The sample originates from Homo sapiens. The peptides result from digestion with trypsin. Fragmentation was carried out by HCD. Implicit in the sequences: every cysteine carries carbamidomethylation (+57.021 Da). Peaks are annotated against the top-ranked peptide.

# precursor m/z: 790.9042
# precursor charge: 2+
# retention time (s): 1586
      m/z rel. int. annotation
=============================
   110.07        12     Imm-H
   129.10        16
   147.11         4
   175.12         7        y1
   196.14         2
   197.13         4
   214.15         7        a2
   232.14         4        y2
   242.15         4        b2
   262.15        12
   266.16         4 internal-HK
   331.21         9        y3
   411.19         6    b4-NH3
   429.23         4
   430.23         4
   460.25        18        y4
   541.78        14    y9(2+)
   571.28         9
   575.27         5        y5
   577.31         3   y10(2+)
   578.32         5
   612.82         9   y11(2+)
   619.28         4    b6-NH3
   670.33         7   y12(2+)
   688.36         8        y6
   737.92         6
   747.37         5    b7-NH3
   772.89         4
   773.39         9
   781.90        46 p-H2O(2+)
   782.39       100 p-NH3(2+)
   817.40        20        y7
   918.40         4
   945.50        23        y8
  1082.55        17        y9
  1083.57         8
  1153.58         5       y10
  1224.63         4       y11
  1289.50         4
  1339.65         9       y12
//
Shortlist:
* QLDAAHKELDEVGR (prob. 0.99)
Modifications: none
Calculated monoisotopic mass: 1579.7954 Da
Matched intensity: 78%
Organism: Homo sapiens